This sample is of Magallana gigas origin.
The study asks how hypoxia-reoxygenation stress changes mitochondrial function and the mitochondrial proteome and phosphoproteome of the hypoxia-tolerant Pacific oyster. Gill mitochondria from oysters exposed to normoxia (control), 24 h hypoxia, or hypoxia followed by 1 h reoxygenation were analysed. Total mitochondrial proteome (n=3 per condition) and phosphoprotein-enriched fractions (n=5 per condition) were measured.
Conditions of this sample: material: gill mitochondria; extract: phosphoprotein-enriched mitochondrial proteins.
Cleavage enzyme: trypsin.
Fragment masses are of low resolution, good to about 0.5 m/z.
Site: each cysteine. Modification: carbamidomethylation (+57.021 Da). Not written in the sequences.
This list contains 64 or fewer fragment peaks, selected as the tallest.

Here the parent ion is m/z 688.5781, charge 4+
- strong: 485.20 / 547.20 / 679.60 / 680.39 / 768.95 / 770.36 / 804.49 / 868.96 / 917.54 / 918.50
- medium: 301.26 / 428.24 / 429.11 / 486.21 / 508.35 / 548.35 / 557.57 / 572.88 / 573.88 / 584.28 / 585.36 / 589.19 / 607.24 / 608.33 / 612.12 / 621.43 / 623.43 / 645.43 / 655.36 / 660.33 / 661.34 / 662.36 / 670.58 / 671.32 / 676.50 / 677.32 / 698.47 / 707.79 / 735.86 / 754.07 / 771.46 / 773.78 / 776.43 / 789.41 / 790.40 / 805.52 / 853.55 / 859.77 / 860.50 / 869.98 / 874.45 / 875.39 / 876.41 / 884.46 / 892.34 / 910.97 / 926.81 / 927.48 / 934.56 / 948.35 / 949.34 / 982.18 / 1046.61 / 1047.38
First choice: IRELNEEMEAYKAQQEELDEQR (99%)
Error: +0.6 ppm
Intensity explained: 37%
Cleavages seen: 10 of 21
Fragment matches:
- y4, 547.20
- y5, 660.33
- y6, 789.41
- y12^2, 768.95
- y13^2, 804.49
- y14^2, 868.96
- y15^2, 934.56
- b7, 884.46
- b8^2, 508.35
- b9^2, 572.88
- b12^2, 754.07
- b14^2, 853.55
- b15^2, 917.54
- b16^2, 982.18
- b16^3, 655.36
- b10^2 or b5-H2O, 608.33
- y15^3 or y10^2, 623.43
- y8 or b17^2, 1046.61
- y4 isotope, 548.35
- y5 isotope, 661.34
- y6 isotope, 790.40